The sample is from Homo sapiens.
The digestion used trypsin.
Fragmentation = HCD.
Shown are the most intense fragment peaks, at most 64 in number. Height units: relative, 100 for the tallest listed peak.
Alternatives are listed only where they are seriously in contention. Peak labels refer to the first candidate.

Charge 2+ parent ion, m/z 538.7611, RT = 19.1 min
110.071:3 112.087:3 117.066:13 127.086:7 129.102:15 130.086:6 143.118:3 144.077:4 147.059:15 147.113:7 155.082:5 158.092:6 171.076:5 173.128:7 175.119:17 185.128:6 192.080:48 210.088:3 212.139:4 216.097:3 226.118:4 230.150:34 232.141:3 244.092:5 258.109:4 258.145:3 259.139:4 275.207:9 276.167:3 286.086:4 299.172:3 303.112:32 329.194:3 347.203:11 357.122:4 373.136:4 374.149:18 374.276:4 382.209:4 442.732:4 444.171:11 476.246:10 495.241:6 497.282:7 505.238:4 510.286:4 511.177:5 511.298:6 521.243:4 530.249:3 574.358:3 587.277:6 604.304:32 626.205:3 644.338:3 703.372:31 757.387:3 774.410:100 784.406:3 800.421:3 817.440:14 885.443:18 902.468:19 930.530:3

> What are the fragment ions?
112.087: R-NH3 immonium, 147.059: a1, 158.092: y1-NH3, 175.119: y1, 258.109: int QE, 259.139: y2-NH3, 276.167: y2, 286.086: b2-NH3, 299.172: int QAV, 303.112: b2, 329.194: y3-H2O, 347.203: y3, 357.122: b3-NH3, 374.149: b3, 442.732: y8-H2O++, 476.246: y4, 530.249: parent-NH3++, 587.277: y5-NH3, 604.304: y5, 703.372: y6, 757.387: y7-NH3, 774.410: y7, 885.443: y8-NH3, 902.468: y8

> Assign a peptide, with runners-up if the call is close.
{"(carb)-MQAVQEATR": "high"}